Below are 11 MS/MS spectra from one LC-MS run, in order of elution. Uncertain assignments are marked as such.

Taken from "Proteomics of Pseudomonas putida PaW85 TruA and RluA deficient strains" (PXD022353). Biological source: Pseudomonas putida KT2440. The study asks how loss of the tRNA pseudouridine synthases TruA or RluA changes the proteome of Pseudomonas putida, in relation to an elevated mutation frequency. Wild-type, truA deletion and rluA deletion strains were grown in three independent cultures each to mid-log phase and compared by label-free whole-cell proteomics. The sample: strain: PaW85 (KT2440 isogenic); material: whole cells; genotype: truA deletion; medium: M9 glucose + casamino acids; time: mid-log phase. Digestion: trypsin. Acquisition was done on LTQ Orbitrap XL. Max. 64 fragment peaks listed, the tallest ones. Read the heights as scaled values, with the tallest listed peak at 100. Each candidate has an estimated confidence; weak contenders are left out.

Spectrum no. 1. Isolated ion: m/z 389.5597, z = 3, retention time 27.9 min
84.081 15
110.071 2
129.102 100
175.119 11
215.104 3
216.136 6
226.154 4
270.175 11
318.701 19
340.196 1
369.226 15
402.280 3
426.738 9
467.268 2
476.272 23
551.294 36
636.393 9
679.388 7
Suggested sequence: SKVDTPHVKR, high
Modifications: none
Protein: Ribonuclease R (rnr, Q88DE6)
Annotated peaks:
84.081	imm K-17
110.071	imm H
175.119	y1
216.136	b2
270.175	y4(2+)
318.701	y5(2+)
369.226	y6(2+)
402.280	y3
426.738	y7(2+)
467.268	y8-18(2+)
476.272	y8(2+)
636.393	y5

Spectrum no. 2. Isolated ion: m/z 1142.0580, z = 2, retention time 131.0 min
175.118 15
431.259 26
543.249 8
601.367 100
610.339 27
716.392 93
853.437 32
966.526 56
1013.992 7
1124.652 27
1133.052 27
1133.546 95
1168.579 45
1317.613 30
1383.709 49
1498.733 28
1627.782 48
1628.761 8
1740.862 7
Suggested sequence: NAASQALEDSKSDIGWGHQIR, high
Modifications: none
Protein: Peptide chain release factor 2 (prfB, A0A140FW22)
Annotated peaks:
175.118	y1
543.249	b6
610.339	y5
853.437	y7
966.526	y8
1013.992	y18(2+)
1133.052	precursor-18(2+)
1133.546	precursor-17(2+)
1168.579	y10
1383.709	y12
1498.733	y13
1627.782	y14
1740.862	y15

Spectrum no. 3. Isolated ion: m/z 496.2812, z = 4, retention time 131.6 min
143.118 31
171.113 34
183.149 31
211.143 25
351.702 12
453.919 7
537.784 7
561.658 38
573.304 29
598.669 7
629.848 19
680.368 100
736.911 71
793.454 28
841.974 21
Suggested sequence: VAEPLITLAKEDSVANRR, high
Modifications: none
Protein: Large ribosomal subunit protein bL17 (rplQ, Q88QL0)
Annotated peaks:
143.118	a2
171.113	b2
183.149	int. PL-28
211.143	int. PL
351.702	y6(2+)
453.919	y12(3+)
537.784	y9(2+)
561.658	y15(3+)
573.304	y10(2+)
629.848	y11(2+)
680.368	y12(2+)
736.911	y13(2+)
793.454	y14(2+)
841.974	y15(2+)

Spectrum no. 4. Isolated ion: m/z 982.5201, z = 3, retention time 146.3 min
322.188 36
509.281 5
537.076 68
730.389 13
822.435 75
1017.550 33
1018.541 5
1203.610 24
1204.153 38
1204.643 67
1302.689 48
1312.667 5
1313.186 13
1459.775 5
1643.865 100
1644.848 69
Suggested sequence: IAHPLAGANTAWVPSPTAATLHALHYHK, low
Annotated peaks:
322.188	b3
509.281	b11(2+)
730.389	y13(2+)
822.435	y15(2+)
1017.550	b11
1018.541	y8
1203.610	b12
1302.689	b13
1312.667	y25(2+)
1459.775	y13
1643.865	y15

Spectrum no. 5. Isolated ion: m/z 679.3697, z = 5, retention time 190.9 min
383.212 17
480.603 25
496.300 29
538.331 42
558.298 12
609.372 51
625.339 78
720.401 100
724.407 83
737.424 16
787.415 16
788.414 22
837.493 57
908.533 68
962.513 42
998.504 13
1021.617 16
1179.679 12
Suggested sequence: KAGPALAAGC[+57.0215]TMVLKPASQTPYSALALVELAHR, fairly high
Modifications: carbamidomethylation on C10
Protein: Glutarate-semialdehyde dehydrogenase (davD, Q88RC0)
Annotated peaks:
383.212	y3
480.603	y13(3+)
496.300	y4
538.331	b6
609.372	b7
625.339	y5
720.401	y13(2+)
724.407	y6
737.424	b9
837.493	y7
908.533	y8
962.513	y18(2+)
998.504	b11
1021.617	y9
1179.679	y11

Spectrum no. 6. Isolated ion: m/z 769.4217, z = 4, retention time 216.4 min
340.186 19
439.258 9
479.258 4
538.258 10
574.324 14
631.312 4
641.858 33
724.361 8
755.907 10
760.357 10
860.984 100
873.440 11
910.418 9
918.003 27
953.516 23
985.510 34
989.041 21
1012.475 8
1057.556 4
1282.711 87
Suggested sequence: VKNQVMDGLLAANPIEVPKALLENEVNR, fairly high
Modifications: none
Protein: Trigger factor (tig, Q88KJ1)
Annotated peaks:
340.186	int. PIE
574.324	y15(3+)
631.312	y5
641.858	y11(2+)
755.907	y13(2+)
760.357	y6
860.984	y15(2+)
873.440	y7
918.003	y16(2+)
953.516	y17(2+)
985.510	b9
989.041	y18(2+)
1057.556	y9
1282.711	y11

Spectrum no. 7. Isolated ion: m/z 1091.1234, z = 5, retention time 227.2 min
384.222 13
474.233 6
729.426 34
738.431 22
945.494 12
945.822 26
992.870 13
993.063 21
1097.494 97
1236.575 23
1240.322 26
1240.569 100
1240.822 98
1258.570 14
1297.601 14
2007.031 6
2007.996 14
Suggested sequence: no reliable match

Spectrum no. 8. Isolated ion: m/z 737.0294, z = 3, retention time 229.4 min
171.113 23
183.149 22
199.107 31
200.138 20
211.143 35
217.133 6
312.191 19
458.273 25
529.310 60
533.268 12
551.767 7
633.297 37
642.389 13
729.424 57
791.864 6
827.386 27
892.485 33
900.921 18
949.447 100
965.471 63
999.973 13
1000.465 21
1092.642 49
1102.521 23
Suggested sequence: LPTPFATFTMHGFLDEATGR, fairly high
Modifications: none
Protein: GTP cyclohydrolase-2 (ribA, Q88QH1)
Annotated peaks:
171.113	int. PT-28
183.149	a2
199.107	int. PT
211.143	b2
312.191	b3
533.268	y5
551.767	y10(2+)
633.297	y17(3+)
791.864	y14(2+)
827.386	y15(2+)
900.921	y16(2+)
949.447	y17(2+)
965.471	y9
999.973	y18(2+)
1102.521	y10

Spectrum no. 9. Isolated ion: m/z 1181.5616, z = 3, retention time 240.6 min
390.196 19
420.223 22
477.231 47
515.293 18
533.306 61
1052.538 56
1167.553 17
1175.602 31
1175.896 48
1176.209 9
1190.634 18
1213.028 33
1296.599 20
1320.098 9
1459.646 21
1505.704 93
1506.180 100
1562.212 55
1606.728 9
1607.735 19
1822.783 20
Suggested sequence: AGYKLGTDVTLALDC[+57.0215]AASEFYEDGKYNLSGEGK, fairly high
Modifications: carbamidomethylation on C15
Protein: Enolase (eno, Q88MF9)
Annotated peaks:
390.196	y4
420.223	b4
477.231	y5
515.293	b5-18
533.306	b5
1052.538	y10
1167.553	y11
1175.896	precursor-17(3+)
1190.634	b12
1296.599	y12
1459.646	y13
1505.704	y28(2+)
1562.212	y29(2+)
1606.728	y14
1822.783	y16

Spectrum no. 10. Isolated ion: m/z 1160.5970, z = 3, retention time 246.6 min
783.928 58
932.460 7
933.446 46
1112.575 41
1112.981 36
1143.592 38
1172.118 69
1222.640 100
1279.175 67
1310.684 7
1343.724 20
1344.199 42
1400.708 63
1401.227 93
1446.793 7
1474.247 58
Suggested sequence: IFNSAFNELTGNTLDLYPASLRPTIEALNER, fairly high
Modifications: none
Protein: Glutathionyl-hydroquinone reductase (gqr, Q88FT4)
Annotated peaks:
783.928	y14(2+)
1143.592	y20(2+)
1172.118	y21(2+)
1222.640	y22(2+)
1279.175	y23(2+)
1343.724	y24(2+)
1400.708	y25(2+)
1474.247	y26(2+)

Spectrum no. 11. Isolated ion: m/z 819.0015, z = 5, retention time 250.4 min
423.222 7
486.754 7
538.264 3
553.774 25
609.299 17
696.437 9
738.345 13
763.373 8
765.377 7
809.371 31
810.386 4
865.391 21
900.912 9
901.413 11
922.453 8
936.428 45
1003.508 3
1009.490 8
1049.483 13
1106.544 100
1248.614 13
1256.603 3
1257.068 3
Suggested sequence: C[+57.0215]AGFIHKGNEGVMVGGDAAPELTEAFLAAAPSIAEAYEAR, fairly high
Modifications: carbamidomethylation on C1
Protein: Methionine--tRNA ligase (metG, Q88NV7)
Annotated peaks:
538.264	y4
553.774	y10(2+)
609.299	y5
738.345	y6
809.371	y7
865.391	b17(2+)
900.912	b18(2+)
901.413	b18(2+) isotope
922.453	y8
936.428	b19(2+)
1009.490	y9
1049.483	b21(2+)
1106.544	y10
1248.614	y12
1256.603	b25(2+)